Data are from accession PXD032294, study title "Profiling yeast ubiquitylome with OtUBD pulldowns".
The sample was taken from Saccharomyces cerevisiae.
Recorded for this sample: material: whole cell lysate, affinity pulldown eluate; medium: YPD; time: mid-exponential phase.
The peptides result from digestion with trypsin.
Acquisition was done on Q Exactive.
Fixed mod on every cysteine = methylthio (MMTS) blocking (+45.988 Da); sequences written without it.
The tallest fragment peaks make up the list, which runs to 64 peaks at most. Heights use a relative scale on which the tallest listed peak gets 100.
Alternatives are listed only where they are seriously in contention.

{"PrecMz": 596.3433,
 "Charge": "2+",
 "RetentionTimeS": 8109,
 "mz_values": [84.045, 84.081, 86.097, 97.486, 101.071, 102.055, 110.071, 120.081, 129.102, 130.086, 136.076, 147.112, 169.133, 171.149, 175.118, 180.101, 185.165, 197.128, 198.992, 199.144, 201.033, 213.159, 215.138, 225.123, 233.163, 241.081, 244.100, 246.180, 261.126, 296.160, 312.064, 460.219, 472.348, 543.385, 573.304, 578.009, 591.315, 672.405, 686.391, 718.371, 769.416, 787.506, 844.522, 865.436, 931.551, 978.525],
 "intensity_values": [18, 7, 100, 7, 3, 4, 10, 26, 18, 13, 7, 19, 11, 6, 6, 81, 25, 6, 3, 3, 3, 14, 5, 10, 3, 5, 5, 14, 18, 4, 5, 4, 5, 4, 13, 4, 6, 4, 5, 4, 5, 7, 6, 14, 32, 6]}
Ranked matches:
- LM[+15.9949]SGPFALLVK | 99%
PTMs: oxidation on M2; Calculated mass: 1190.6733 Da; Intensity explained: 55%; Backbone bonds with an ion: 7 of 10; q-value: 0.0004; Protein: E3 ubiquitin-protein ligase TOM1 (TOM1, Q03280); Organism: Saccharomyces cerevisiae; Neutral mass: 1190.672 Da
Assignments: imm L/I 86.097, y9 931.551, imm F 120.081, internal LV-CO 185.165, y1 147.112, y1-H2O 129.102, b2 261.126, internal LV 213.159, y2 246.180, y1-NH3 130.086, imm K-NH3 84.081, y7 787.506, b2-CH4SO 197.128, y8 844.522, y4 472.348, b8-CH4SO 769.416, y5 543.385